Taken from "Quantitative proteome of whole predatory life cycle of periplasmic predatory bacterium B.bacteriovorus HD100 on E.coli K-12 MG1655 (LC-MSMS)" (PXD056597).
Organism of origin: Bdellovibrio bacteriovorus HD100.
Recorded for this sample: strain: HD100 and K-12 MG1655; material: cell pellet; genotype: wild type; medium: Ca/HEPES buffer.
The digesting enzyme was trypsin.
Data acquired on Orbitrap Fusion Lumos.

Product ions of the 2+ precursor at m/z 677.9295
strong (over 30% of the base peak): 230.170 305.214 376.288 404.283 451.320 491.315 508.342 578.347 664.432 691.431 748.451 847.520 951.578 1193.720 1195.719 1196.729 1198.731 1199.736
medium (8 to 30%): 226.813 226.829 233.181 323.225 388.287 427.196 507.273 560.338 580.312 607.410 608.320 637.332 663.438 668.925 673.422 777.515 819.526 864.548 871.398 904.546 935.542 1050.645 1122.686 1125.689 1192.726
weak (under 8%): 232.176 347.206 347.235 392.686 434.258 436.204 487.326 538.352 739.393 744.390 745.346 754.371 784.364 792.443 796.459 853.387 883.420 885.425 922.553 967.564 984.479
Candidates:
#1 (+304.21)-VSSLGVGK(+304.21), 0.99
Mods: a TMTpro tag on the N-terminus and a TMTpro tag on K8
Chemical formula: C48[13C]14H109N11[15N]4O17
Calculated monoisotopic mass: 1353.8477 Da
Error: -2.4 ppm
Explained intensity: 54%
Cleavages seen: 7 of 7
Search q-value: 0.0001
From protein: Protein containing CheY-like receiver (Bd2469, Q6MKD1)
Species: Bdellovibrio bacteriovorus
Precursor neutral mass: 1353.844 Da
Fragment matches: 305.214 -> cleaved tag | 376.288 -> a1 | 404.283 -> b1 | 451.320 -> y1 | 491.315 -> b2 | 508.342 -> y2 | 560.338 -> b3-18 | 578.347 -> b3 | 607.410 -> y3 | 663.438 -> a4 | 664.432 -> y4 | 668.925 -> p-18(2+) | 673.422 -> b4-18 | 691.431 -> b4 | 748.451 -> b5 | 777.515 -> y5 | 819.526 -> a6 | 847.520 -> b6 | 864.548 -> y6 | 904.546 -> b7 | 951.578 -> y7